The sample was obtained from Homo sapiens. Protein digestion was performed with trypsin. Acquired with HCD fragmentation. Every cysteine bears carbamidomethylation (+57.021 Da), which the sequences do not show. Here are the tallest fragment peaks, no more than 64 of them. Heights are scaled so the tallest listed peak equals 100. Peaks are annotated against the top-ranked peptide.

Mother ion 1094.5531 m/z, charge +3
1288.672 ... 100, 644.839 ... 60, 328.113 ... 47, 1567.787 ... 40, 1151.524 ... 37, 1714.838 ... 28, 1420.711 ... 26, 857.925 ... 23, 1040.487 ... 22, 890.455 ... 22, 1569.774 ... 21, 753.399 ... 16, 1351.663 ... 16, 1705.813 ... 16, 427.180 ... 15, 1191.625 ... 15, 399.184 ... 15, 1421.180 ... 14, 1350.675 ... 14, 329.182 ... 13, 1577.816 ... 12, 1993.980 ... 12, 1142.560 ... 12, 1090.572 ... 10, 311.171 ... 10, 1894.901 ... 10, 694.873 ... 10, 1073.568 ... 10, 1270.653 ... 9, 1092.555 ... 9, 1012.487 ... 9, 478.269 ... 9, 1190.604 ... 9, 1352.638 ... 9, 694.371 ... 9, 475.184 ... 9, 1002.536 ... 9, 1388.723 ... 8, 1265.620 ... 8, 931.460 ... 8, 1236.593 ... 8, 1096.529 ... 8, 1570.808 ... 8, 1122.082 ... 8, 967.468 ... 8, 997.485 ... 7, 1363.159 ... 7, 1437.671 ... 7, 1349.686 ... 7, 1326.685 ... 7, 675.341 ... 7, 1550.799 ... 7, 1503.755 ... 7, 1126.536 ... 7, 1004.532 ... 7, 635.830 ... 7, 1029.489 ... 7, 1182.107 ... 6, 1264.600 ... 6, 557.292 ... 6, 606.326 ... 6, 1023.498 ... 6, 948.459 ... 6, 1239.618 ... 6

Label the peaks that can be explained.
b3-H2O (311.171), internal PDD (328.113), b3 (329.182), internal PDDV (427.180), internal FPDD (475.184), y4 (478.269), b5 (557.292), y5 (606.326), y11-H2O^2 (635.830), y11^2 (644.839), b12^2 (675.341), y12^2 (694.371), y12^2 M+1 (694.873), y6 (753.399), y15^2 (857.925), y7 (890.455), y16^2 (931.460), b18^2 (997.485), a9 (1012.487), b9 (1040.487), y9 (1090.572), b20^2 (1096.529), y10 (1191.625), b11 (1236.593), y11-H2O (1270.653), y11 (1288.672), b12 (1349.686), y24^2 (1363.159), b13 (1420.711), b26-NH3^2 (1437.671), b14 (1567.787), y15 (1714.838), b17 (1894.901), b18 (1993.980)

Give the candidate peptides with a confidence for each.
#1 LSQLDSCVHPVLAFPDDVPTSLHFQSMLK	firm

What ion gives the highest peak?
It is y11 at m/z 1288.672: the last 11 residues (PTSLHFQSMLK), charge 1+.